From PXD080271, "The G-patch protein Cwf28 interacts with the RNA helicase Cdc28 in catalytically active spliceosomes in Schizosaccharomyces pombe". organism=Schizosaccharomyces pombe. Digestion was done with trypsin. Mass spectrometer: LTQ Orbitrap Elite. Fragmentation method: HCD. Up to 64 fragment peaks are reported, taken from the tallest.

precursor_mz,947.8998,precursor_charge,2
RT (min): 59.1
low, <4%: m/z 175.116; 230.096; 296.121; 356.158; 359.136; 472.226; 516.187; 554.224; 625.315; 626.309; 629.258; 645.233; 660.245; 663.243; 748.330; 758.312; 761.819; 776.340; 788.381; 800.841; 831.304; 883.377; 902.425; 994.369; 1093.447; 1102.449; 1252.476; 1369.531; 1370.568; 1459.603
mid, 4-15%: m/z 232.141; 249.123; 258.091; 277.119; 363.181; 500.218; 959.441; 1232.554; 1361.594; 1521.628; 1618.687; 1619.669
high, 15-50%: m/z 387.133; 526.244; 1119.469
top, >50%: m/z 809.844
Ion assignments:
175.116  y(1)
232.141  y(2)
363.181  y(3)
526.244  y(4)
625.315  y(5)
788.381  y(6)
902.425  y(7)
959.441  y(8)
1119.469  y(9)
1232.554  y(10)
1361.594  y(11)
1521.628  y(12)
1618.687  y(13)
809.844  y(13)^2+
883.377  y(14)^2+
277.119  b(2)
663.243  b(5)
1102.449  y(9)-NH3
800.841  y(13)-H2O^2+
356.158  b(3)-H2O
516.187  b(4)-H2O
645.233  b(5)-H2O
758.312  b(6)-H2O
1252.476  b(10)-H2O
249.123  a(2)
230.096  int(PC[Carbamidomethyl]-CO)
258.091  int(PC[Carbamidomethyl])
387.133  int(PC[Carbamidomethyl]E)
500.218  int(PC[Carbamidomethyl]EI)
660.245  int(PC[Carbamidomethyl]EIC[Carbamidomethyl])
Sequence: EFPC[Carbamidomethyl]EIC[Carbamidomethyl]GNYVYMGR
Confidence in the match: 0.99
Runners-up: -
Mass error: +0.1 ppm | Cleavages seen: 14 of 14 | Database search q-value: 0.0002 | Protein: Pre-mRNA-splicing factor sap61 (sap61, O59706) | Position in protein: 396-410 | Precursor neutral mass: 1893.785 Da | Stretches of unproven order: none